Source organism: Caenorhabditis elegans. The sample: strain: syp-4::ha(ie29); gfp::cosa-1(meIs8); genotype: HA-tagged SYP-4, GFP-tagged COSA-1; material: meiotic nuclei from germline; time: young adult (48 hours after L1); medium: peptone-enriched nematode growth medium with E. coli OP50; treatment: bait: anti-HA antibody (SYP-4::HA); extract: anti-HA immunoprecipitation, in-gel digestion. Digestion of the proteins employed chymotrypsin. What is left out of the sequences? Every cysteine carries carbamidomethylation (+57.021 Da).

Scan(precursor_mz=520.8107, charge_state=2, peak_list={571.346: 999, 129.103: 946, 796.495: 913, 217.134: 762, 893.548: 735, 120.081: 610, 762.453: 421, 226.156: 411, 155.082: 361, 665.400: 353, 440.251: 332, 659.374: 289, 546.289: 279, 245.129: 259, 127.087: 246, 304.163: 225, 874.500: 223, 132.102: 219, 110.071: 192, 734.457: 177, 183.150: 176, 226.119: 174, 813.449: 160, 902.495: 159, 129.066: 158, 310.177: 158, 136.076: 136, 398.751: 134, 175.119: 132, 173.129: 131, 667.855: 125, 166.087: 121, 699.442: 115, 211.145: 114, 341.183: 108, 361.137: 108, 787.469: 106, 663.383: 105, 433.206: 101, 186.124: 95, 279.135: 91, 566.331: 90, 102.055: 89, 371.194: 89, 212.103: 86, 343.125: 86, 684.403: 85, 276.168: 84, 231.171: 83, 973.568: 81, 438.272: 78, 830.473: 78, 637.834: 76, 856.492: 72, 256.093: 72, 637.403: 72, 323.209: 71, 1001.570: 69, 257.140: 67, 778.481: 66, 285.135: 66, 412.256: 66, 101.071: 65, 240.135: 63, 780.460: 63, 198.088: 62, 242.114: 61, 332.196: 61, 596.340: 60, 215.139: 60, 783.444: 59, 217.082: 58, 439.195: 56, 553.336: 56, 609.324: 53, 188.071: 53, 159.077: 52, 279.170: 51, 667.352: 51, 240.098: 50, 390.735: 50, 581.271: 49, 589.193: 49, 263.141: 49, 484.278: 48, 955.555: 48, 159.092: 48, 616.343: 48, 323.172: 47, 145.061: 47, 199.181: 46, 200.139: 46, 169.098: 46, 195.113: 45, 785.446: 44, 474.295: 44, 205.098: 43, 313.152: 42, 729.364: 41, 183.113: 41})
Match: FPPKPKDVL
Estimated probability: 99%
Mods: none
Chemical formula: C51H81N11O12
Precursor error: +0.2 ppm
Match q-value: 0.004
Cleavage: one end was not made by the enzyme
Fragment matches:
mz,ion
132.102,y1+
231.171,y2+
474.295,y4+
571.346,y5+
699.442,y6+
796.495,y7+
398.751,y7++
893.548,y8+
245.129,b2+
553.336,y5-H2O+
778.481,y7-H2O+
438.272,y8-H2O++
217.134,a2+
323.209,int PPK
341.183,int PKD
440.251,int PKDV
566.331,int PKPKD
663.383,int PPKPKD
665.400,int PKPKDV
120.081,immonium F